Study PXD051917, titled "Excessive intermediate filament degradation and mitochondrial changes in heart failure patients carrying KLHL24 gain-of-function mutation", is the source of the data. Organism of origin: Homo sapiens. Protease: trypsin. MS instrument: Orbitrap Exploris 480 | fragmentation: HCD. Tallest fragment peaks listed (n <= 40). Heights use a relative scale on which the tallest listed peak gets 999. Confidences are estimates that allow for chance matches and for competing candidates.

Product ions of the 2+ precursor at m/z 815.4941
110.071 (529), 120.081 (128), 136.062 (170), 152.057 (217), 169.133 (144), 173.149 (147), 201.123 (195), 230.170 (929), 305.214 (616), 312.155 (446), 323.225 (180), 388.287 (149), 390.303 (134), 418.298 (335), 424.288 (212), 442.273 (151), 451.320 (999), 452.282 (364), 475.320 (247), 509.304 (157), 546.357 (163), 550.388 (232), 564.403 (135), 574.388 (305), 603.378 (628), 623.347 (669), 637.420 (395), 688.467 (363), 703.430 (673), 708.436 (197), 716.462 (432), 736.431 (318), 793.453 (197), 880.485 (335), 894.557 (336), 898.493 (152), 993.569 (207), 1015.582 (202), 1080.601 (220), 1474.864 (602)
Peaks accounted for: y1 = 451.320; y2 = 550.388; y3 = 637.420; y6 = 894.557; b1 = 452.282; b2 = 509.304; b3 = 623.347; b4 = 736.431; b5 = 793.453; b6 = 880.485; b7 = 993.569; b8 = 1080.601; a1 = 424.288; a4 = 708.436; immonium F = 120.081; intact tag = 305.214
ID: (+304.21)-FGNIGSLSVK(+304.21), probability 99%
Modified residues: a TMTpro tag on the N-terminus and a TMTpro tag on K10
Elemental formula: C62[13C]14H126N14[15N]4O20
Theoretical neutral mass: 1628.9747 Da
Backbone bonds with an ion: 9 of 9
Stretches of unproven order: none